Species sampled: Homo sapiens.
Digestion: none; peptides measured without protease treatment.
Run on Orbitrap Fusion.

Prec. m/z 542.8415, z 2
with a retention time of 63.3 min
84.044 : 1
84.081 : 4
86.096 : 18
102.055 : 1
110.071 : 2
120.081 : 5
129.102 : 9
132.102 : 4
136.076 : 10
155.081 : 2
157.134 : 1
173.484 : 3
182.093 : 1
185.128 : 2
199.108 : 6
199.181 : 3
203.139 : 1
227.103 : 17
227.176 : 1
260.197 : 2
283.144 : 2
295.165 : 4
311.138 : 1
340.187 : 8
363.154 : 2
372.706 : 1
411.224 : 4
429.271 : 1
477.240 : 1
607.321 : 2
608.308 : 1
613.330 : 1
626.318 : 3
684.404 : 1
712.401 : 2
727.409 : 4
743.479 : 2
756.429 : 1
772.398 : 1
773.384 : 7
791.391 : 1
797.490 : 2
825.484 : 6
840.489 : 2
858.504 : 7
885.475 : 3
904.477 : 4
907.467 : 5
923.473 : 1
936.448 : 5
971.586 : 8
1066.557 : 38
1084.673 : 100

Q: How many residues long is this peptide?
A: 9 residues long.

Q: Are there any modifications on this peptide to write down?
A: Modifications to report: none.

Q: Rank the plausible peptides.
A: LLDDRVIKL
Conf.: strong
Competing matches: ILDKNQIIK, very weak
The evidence is split between these peptides.

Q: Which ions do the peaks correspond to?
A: immonium K-NH3 at 84.081, immonium L/I at 86.096, y1 at 132.102, a2 at 199.181, b2 at 227.176, y2 at 260.197, b5 at 613.330, a6 at 684.404, b6 at 712.401, y6 at 743.479, a7 at 797.490, b7 at 825.484, y7-H2O at 840.489, y7 at 858.504, y8 at 971.586, precursor at 1084.673

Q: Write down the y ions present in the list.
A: y1, y2, y6, y7 and y8.

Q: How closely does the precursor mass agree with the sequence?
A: Error in ppm: +3.0 (calculated m/z 542.8399).